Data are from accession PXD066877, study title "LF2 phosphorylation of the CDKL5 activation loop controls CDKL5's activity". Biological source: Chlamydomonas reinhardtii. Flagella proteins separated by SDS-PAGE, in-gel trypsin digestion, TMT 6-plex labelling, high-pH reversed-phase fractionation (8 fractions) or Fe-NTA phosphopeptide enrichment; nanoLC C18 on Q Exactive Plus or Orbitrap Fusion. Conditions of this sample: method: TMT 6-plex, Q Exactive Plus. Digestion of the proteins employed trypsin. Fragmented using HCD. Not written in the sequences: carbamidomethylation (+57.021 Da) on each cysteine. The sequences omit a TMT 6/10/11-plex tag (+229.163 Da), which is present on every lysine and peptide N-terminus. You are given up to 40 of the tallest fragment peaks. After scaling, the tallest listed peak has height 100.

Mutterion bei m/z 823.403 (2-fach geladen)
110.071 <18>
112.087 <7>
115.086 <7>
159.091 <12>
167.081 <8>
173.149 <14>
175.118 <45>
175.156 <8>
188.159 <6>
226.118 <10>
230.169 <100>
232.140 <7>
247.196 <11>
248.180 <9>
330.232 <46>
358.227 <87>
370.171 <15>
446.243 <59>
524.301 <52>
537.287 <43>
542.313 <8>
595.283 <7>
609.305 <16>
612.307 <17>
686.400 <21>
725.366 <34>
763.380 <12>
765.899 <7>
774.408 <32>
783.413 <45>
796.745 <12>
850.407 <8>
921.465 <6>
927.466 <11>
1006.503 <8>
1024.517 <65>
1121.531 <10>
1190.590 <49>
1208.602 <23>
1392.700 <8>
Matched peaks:
| m/z | ion |
|---|---|
| 175.118 | y1 |
| 612.307 | y5 |
| 927.466 | y8 |
| 1024.517 | y9 |
| 358.227 | b1 |
| 370.171 | y3-17 |
| 595.283 | y5-17 |
| 1006.503 | y9-18 |
| 1190.590 | y11-98 |
| 524.301 | b3-98 |
| 330.232 | a1 |
| 774.408 | p-98^2+ |
| 226.118 | int(PQ) |
| 112.087 | imm R-17 |
| 230.169 | cleaved tag |
Likeliest peptide: QPS[Phospho]PPAFPQPDR, probable, 90%
PTMs: phosphorylation on S3
Backbone bonds with an ion: 5 of 11
Precursor neutral mass: 1644.791 Da
Order not fixed by the main ion series: P2-S3, P5-F7, P8-D11